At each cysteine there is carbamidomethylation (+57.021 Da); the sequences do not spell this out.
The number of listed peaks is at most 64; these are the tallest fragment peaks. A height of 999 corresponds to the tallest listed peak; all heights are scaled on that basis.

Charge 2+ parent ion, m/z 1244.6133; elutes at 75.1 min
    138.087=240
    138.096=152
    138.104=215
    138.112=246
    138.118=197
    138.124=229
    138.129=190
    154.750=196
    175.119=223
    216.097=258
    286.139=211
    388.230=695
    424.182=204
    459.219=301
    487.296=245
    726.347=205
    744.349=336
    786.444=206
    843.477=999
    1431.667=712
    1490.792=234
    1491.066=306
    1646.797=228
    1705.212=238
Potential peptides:
  GSSQVEGVVTLTQEDDGPTTVNVR (very likely)
Calculated monoisotopic mass: 2487.2089 Da
Explained intensity: 47%
Order not fixed by the main ion series: G1-V5, E6-V8, V9-L11, T12-G17, P18-T20, N22-V23
Fragment ions:
    138.087=240 = n/a
    138.096=152 = n/a
    138.104=215 = n/a
    138.112=246 = n/a
    138.118=197 = n/a
    138.124=229 = n/a
    138.129=190 = n/a
    154.750=196 = n/a
    175.119=223 = y1
    216.097=258 = int SQ
    286.139=211 = int VEG
    388.230=695 = y3
    424.182=204 = n/a
    459.219=301 = b5
    487.296=245 = y4
    726.347=205 = b8-18
    744.349=336 = b8
    786.444=206 = y7
    843.477=999 = n/a
    1431.667=712 = y13
    1490.792=234 = n/a
    1491.066=306 = n/a
    1646.797=228 = n/a
    1705.212=238 = n/a

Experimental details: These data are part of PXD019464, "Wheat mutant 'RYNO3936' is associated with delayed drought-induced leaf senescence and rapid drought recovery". Organism of origin: Triticum aestivum. The sample: material: leaf. The protease here was trypsin. Measured on Orbitrap Fusion.